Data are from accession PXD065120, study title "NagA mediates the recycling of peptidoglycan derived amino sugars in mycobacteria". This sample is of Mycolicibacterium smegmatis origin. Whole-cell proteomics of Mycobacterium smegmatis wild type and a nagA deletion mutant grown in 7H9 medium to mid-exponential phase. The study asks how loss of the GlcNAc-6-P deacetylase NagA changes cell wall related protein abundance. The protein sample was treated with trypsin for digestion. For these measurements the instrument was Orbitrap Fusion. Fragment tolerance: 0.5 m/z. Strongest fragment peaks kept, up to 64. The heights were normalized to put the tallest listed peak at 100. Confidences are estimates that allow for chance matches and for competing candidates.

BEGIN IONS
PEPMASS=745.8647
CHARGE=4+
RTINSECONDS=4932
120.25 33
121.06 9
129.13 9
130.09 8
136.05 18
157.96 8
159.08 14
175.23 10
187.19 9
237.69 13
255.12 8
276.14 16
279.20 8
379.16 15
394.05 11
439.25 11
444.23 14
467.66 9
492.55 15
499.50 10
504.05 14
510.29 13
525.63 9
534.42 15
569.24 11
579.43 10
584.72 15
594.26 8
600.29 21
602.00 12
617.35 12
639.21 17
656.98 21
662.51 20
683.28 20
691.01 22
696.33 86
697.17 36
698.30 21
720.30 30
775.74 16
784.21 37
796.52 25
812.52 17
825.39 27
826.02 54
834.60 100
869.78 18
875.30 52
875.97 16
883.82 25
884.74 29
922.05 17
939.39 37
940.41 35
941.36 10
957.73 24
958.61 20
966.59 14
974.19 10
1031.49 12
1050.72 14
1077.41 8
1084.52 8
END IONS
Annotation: y1 +R 175.23 | y3 +FG 379.16 | y4 +M 510.29 | y5 +E 639.21 | y6 +G 696.33 | y9 +GSV 939.39 | y10(2+) +Q 534.42 | b2 +GT 159.08 | b5 +IDG 444.23 | b6 +R 600.29 | b8 +PV 796.52 | b13(2+) 662.51 | b14(2+) +D 720.30 | b15(2+) +Q 784.21 | b16(2+) +T 834.60 | b18(2+) +VF 957.73 | b3-NH3 255.12 | a9 or b16-H2O(2+) 825.39 | imm. F 120.25 | y6+i 697.17
Rank 1: GTIDGRPVGVFSHDQTVFQGSVGEMFGR (prob. 99%)
Mods: none
Molecular formula: C130H198N38O41S
Bonds covered: 15 of 27
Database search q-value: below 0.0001
Protein match: Propionyl-CoA carboxylase beta chain (MSMEG_6391, A0R616)